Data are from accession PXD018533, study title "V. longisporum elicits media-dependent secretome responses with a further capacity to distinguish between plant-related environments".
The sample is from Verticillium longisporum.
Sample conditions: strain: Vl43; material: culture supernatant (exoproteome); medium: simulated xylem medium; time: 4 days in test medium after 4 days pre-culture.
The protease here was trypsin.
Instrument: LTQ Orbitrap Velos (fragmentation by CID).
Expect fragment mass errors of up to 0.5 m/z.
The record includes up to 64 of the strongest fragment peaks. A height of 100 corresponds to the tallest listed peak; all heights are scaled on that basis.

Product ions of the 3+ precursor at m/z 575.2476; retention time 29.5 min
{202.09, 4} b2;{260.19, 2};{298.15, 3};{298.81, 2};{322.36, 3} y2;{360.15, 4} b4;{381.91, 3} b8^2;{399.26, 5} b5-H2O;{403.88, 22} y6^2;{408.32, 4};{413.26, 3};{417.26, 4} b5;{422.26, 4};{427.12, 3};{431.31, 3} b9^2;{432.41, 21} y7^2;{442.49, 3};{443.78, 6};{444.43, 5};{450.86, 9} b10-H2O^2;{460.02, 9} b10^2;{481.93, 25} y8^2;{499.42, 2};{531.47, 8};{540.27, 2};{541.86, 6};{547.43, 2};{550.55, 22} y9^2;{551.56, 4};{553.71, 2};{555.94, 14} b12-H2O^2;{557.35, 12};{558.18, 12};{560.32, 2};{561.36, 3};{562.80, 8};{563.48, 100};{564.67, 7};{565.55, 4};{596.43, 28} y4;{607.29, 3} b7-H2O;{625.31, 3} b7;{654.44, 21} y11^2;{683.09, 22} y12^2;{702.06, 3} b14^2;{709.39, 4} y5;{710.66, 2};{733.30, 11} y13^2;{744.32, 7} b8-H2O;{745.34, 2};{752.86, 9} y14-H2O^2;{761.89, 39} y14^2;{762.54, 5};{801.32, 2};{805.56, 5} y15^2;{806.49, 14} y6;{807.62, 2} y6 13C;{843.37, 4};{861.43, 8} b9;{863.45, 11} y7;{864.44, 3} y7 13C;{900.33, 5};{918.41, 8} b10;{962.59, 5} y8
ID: NSGTGC[+47.9847]GHVGPINC[+57.0215]FR (confidence 0.90)
Mods: trioxidation on C6 and carbamidomethylation on C14 | Molecular formula: C68H106N24O25S2 | Theoretical neutral mass: 1722.7202 Da | Mass error: +0.4 ppm | Matched intensity: 61% | Neutral mass: 1722.721 Da | Stretches of unproven order: C6-G7, N13-C14, F15-R16